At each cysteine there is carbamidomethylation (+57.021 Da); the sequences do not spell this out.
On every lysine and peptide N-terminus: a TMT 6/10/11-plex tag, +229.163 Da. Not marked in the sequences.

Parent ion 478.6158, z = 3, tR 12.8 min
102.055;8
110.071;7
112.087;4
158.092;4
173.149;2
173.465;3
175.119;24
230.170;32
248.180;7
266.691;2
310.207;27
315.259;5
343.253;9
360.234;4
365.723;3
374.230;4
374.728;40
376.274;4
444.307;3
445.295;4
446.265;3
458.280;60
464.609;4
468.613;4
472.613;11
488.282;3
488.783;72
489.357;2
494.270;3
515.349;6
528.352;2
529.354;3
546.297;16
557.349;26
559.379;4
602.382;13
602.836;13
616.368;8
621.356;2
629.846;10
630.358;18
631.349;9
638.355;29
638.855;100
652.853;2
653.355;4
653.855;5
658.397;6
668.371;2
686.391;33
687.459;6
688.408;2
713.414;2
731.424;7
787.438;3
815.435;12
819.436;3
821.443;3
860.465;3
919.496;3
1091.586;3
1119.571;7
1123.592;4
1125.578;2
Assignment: IDVEESKR 0.99
Modifications: only the fixed ones
Formula: C56[13C]8H110N14[15N]2O20
Calculated mass: 1432.8291 Da
Error: -2.5 ppm
Intensity explained: 62%
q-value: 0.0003
Order not shown by the fragments: none
Peak identities: 488.78 y6^2, 458.28 b2, 374.73 y4^2, 686.39 b4, 230.17 whole tag, 310.21 y3^2, 557.35 b3, 175.12 y1, 630.36 b7^2, 546.30 y7^2, 602.38 y3-NH3, 815.44 b5, 472.61 prec-H2O^3, 343.25 b1, 102.06 immonium E, 731.42 y4-NH3, 515.35 y2-NH3, 658.40 a4, 315.26 a1, 112.09 immonium R-NH3, 445.30 SK internal, 158.09 y1-NH3, 860.47 y5-NH3, 529.35 a3, 1091.59 y7, 365.72 y4-H2O^2, 787.44 a5, 621.36 b7-H2O^2, 266.69 y2^2

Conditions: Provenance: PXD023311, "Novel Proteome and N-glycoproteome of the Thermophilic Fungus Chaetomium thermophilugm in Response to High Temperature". The analysed material came from Thermochaetoides thermophila. The sample: strain: CGMCC 3.17990; material: mycelium; medium: CCM medium; time: 3 days growth; temperature: 30, 50 and 55 °C mixed in one TMT set; fraction: 11. Protease used: trypsin. The instrument in this experiment was Q Exactive Plus; ions were fragmented by HCD.